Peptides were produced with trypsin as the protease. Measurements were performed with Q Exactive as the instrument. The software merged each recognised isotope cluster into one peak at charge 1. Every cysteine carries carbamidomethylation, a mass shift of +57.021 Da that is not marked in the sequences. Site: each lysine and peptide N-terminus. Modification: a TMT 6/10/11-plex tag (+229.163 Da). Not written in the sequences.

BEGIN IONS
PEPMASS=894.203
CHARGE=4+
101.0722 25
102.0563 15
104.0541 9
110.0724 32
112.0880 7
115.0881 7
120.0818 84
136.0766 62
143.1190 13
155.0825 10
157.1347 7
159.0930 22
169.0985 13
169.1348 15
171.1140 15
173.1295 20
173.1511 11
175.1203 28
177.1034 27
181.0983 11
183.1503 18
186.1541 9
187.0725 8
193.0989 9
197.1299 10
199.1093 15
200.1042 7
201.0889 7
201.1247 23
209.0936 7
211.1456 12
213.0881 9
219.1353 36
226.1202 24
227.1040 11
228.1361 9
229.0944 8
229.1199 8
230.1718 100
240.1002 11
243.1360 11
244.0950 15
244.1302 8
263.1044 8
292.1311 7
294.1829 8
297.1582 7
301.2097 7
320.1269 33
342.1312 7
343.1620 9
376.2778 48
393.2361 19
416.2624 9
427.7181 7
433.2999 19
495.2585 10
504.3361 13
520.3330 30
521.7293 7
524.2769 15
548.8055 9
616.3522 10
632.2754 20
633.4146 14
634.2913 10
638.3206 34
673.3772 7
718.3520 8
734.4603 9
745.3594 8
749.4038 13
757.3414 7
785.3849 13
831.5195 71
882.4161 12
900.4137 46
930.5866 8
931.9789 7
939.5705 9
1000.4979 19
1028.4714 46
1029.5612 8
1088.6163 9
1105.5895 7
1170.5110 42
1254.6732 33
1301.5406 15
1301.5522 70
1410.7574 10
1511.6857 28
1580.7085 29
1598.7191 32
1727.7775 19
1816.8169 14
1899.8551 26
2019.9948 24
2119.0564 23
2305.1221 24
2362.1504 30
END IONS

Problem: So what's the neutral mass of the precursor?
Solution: 3572.783 Da; that is (m/z − 1.00728) times 4.

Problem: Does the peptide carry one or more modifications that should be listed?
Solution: No, there is none to report.

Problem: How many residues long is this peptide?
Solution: Number of residues: 30.

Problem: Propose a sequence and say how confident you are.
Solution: {"DGDDLHCQMPISFATAALGGDLEVPTLSGK": 0.99}

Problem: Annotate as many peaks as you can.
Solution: 101.0722 -> imm. Q, 102.0563 -> imm. E, 104.0541 -> imm. M, 110.0724 -> imm. H, 120.0818 -> imm. F, 226.1202 -> internal-ATA-H2O, 228.1361 -> internal-LGG, 230.1718 -> intact tag, 244.1302 -> internal-ATA, 343.1620 -> internal-LGGD, 376.2778 -> y1, 416.2624 -> y6(2+), 433.2999 -> y2, 520.3330 -> y3, 521.7293 -> b7(2+), 632.2754 -> b4, 633.4146 -> y4, 734.4603 -> y5, 745.3594 -> b5, 831.5195 -> y6, 882.4161 -> b6, 900.4137 -> b14-NH3(2+), 930.5866 -> y7, 1088.6163 -> y20(2+), 1170.5110 -> b8, 1301.5406 -> b9, 1511.6857 -> b11, 1580.7085 -> b12-H2O, 1598.7191 -> b12, 1727.7775 -> b13-H2O, 1816.8169 -> b14, 1899.8551 -> b15-H2O

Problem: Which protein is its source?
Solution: Chaperone protein DnaJ (dnaJ, Q0K758), residues 269 to 298.

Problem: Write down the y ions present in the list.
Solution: y1, y2, y3, y4, y5, y6, y7 and y20.

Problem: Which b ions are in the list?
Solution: b4, b5, b6, b7, b8, b9, b11, b12 and b14.